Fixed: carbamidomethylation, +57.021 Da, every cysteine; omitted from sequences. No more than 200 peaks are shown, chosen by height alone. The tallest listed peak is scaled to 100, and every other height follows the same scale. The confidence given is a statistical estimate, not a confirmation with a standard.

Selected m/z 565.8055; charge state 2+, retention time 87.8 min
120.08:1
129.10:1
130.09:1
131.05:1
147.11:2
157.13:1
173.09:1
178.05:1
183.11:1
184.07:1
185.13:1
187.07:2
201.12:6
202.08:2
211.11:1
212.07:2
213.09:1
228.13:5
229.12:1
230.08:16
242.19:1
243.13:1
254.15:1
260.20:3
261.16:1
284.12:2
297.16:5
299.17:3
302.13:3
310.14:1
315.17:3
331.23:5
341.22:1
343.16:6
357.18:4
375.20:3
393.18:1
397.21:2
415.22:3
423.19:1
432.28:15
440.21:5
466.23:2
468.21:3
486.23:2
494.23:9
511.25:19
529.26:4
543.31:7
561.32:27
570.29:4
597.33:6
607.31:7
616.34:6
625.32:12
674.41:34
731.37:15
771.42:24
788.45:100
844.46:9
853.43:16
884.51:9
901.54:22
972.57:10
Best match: [Carbamyl]-DALNIETAIK
Match probability: 0.85
Next best: none in contention
Calculated monoisotopic mass: 1129.5979 Da | Error: -1.3 ppm | Bonds covered: 9 of 9 | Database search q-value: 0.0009 | Stretches of unproven order: none
What each peak is:
ion	m/z
y1-H2O	129.10
y1-NH3	130.09
a1	131.05
y1	147.11
internal AL-CO	157.13
internal TA	173.09
internal AL	185.13
a2	202.08
b2-H2O	212.07
internal LN	228.13
b2	230.08
y2-H2O	242.19
internal IE	243.13
y2	260.20
internal ETA-H2O	284.12
internal ALN	299.17
internal ETA	302.13
a3	315.17
y3	331.23
internal LNI	341.22
b3	343.16
internal NIE	357.18
internal IETA	415.22
y4	432.28
y5-H2O	543.31
y5	561.32
b5	570.29
y6	674.41
y7-NH3	771.42
y7	788.45
y8-NH3	884.51
y8	901.54
y9	972.57

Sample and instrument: In terms of species, the sample is from Homo sapiens. The enzyme used for digestion was trypsin. Instrument for these spectra: Q Exactive.